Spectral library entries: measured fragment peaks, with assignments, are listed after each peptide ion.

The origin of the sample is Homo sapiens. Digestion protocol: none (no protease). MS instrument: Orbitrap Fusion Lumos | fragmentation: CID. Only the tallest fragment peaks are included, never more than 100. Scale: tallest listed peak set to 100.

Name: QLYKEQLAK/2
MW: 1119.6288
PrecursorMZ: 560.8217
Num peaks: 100
151.0812 4
151.0886 2
178.2589 11
196.1443 24
197.1284 4
200.1394 5 y2-H2O
214.1544 5 a2
218.1497 16 y2
224.1391 23 b2-H2O
225.1229 2 b2-NH3
242.1495 4 b2
246.0979 2
247.1434 3
282.1190 3
292.1650 12 internal YK
313.1864 3 internal QLA
331.2335 12 y3
350.2054 2 y6-NH3(2+)
353.1809 5
358.7182 10 y6(2+)
366.1467 2
371.6981 3
387.2023 14 b3-H2O
395.2023 3
403.1979 2
404.2286 4
405.2124 8 b3
412.2179 4
424.2188 4
429.2473 3
430.2294 3
434.2408 1
440.2496 25 y7(2+)
441.2808 10 y4-H2O
442.2286 2 internal EQLA
442.2631 14 y4-NH3
453.2321 2
456.2513 5
459.2923 34 y4
464.7656 12
469.7578 4
470.2450 4
478.7637 8 b8-H2O(2+)
482.2608 2
485.2177 2
487.7694 25 b8(2+)
488.7539 6
496.7930 5 y8(2+)
515.2971 11 b4-H2O
516.2864 3 b4-NH3
520.2678 5
528.3070 2
528.7827 8
529.2802 27
534.2972 3
535.2886 2
542.7676 3
542.8110 73
543.2623 2
543.8001 21
553.2985 2
570.3240 24 y5-H2O
588.3348 76 y5
613.2755 3
626.3297 18
627.3146 12
644.3389 5 b5-H2O
645.3240 21 b5-NH3
662.3529 8 b5
698.4208 5 y6-H2O
715.3760 2
716.3634 4
716.4294 43 y6
726.3599 10
733.3881 9
742.3918 3
751.3970 2
755.3739 2
772.3993 7 b6-H2O
773.3832 13 b6-NH3
839.4449 3
843.4409 3
844.4269 3
857.4854 2
858.4801 3
861.4802 6 y7-H2O
868.4583 3
869.4500 2
879.4931 100 y7
885.4833 18 b7-H2O
886.4729 22 b7-NH3
903.4930 2 b7
912.4837 3
929.5123 3
939.4973 6
956.5203 40 b8-H2O
957.5121 41 b8-NH3
974.5293 21 b8
976.5168 5
992.5538 2
Confidence in the match: confident